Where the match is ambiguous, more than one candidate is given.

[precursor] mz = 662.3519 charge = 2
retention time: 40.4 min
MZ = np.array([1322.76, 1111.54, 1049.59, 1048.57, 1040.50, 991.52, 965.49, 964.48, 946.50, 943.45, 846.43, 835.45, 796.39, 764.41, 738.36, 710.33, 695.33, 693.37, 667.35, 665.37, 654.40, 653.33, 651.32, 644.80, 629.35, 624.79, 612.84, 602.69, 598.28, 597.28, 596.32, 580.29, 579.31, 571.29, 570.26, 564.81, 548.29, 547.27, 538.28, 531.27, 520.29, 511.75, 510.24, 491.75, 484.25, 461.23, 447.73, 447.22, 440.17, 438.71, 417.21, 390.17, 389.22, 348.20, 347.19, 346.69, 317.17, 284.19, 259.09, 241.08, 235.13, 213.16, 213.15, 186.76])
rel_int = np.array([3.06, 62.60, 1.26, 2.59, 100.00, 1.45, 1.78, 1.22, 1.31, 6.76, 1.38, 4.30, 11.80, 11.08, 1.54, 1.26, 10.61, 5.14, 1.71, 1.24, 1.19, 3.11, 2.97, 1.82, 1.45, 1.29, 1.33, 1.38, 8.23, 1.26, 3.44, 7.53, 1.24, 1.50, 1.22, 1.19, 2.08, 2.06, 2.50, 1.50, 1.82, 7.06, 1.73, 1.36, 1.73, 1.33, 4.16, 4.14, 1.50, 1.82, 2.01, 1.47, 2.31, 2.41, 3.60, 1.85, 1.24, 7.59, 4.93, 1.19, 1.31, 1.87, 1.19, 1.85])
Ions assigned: 461.23 y4+ | 598.28 y5+ +H | 695.33 y6+ +P | 796.39 y7+ +T | 943.45 y8+ +F | 1040.50 y9+ +P | 1111.54 y10+ +A | 213.16 b2+ +LV | 284.19 b3+ +A | 511.75 y9-H2O++ | 547.27 y10-H2O++ | 653.33 parent-H2O++ | 348.20 internal PHL | 580.29 internal PFTPH | 693.37 internal PFTPHL
Ranked matches:
* LVAPFTPHLAEE [very strong, 99%]
Chemical formula: C62H94N14O18
Calculated monoisotopic mass: 1322.6871 Da
Matched intensity: 70%
From protein: Leucine--tRNA ligase (leuS, B8GW27)
Species: Caulobacter vibrioides
Neutral mass: 1322.689 Da
Order taken from the database: L1-V2, L9-E12

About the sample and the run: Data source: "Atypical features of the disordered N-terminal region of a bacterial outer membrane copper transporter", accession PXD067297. Derived from Caulobacter vibrioides NA1000. Sample conditions: strain: NA1000; medium: PYE. Proteolytic enzyme: trypsin. The mass spectrometer was timsTOF Pro.